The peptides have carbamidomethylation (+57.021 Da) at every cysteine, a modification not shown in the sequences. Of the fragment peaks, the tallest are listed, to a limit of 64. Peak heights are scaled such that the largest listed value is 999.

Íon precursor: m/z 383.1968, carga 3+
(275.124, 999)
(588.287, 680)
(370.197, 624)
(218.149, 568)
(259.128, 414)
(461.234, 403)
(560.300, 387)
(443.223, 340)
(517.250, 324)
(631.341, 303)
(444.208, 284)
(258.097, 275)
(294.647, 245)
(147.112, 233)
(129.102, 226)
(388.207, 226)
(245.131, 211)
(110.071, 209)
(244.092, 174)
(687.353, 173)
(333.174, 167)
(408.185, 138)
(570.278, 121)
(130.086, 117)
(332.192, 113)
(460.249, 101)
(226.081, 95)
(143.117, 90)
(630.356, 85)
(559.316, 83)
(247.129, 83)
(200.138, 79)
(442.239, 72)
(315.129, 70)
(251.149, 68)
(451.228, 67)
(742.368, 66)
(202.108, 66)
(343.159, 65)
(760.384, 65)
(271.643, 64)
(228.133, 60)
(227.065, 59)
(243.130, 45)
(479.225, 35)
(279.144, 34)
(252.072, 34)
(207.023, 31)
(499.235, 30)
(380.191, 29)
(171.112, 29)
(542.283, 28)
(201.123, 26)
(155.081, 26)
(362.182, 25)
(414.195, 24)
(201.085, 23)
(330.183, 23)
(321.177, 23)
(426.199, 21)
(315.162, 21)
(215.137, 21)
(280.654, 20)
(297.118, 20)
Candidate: HHLEAVQN(deam)AK 0.80 / HHLEAVQ(deam)NAK 0.05
The fragments leave the site open.
Explained peaks (top candidate): imm H = 110.071, y1-18 = 129.102, y1-17 = 130.086, internal AV-28 = 143.117, y1 = 147.112, internal AV = 171.112, y2-18 = 200.138, internal EA = 201.085, y2-17 = 201.123, y2 = 218.149, internal VQ = 228.133, internal QN(deam) = 244.092, a2 = 247.129, internal HL = 251.149, b4^2 = 259.128, b2 = 275.124, y5^2 = 280.654, b5^2 = 294.647, internal QN(deam)A = 315.129, y3-18 = 315.162, y3 = 333.174, internal VQN(deam) = 343.159, internal HLE-18 = 362.182, b3-18 = 370.197, internal HLE = 380.191, b3 = 388.207, internal AVQN(deam) = 414.195, y4-18 = 443.223, y4-17 = 444.208, internal HLEA = 451.228, y4 = 461.234, b4-18 = 499.235, b4 = 517.250, y5 = 560.300, b5-18 = 570.278, b5 = 588.287, y6 = 631.341, b6 = 687.353, y7-18 = 742.368, y7 = 760.384

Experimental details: This sample is of Homo sapiens origin. Proteins were digested with trypsin. Fragmentation | HCD.